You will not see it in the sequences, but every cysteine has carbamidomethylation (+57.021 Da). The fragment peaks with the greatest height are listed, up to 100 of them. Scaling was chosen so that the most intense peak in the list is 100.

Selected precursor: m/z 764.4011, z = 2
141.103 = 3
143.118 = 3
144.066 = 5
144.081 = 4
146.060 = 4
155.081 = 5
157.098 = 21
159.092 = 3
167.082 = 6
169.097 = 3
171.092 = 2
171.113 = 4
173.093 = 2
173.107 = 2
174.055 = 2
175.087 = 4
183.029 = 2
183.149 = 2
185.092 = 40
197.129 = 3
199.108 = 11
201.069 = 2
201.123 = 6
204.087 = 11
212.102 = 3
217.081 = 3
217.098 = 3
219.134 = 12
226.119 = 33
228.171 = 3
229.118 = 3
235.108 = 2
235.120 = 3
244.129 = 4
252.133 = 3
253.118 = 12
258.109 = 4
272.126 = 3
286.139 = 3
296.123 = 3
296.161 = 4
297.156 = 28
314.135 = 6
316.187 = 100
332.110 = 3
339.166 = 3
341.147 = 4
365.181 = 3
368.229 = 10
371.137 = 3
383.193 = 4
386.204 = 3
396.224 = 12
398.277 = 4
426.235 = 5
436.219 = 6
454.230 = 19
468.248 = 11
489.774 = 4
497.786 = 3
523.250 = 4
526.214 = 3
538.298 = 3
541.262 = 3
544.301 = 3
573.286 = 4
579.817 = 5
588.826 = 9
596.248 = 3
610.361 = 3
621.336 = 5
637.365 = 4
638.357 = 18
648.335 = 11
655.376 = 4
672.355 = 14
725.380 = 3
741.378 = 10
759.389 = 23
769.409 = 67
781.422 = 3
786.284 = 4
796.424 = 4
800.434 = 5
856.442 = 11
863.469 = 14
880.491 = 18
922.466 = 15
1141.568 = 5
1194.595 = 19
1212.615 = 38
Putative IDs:
#1 VKDSELSPPTSAPSL, confident, 99%
Formula: C66H110N16O25
Theoretical neutral mass: 1526.7828 Da
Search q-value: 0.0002
Protein: TNFAIP3-interacting protein 1 (Tnip1, Q9WUU8)
Location: 67-81
Protein's organism: Mus musculus
Precursor neutral mass: 1526.788 Da
Residues the ladder does not order: V1-K2, D3-L6, P9-S11, S14-L15
Marked peaks: {"y2-H2O": 201.123, "y2": 219.134, "b2": 228.171, "internal PTS": 286.139, "internal PPT": 296.161, "y3": 316.187, "internal DSE": 332.110, "internal SPPT": 383.193, "internal PPTSA": 454.230, "b9-H2O++": 468.248, "b5-H2O": 541.262, "b6": 672.355, "b7-H2O": 741.378, "b7": 759.389, "y8": 769.409, "b8": 856.442, "b11": 1141.568, "b12-H2O": 1194.595, "b12": 1212.615}

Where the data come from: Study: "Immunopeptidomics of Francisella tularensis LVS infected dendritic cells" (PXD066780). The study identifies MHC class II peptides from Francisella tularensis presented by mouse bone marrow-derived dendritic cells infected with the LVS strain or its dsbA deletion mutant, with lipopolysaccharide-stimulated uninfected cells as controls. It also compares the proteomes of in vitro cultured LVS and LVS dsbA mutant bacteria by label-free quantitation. Digestion protocol: none (no protease). Spectra were acquired on Q Exactive.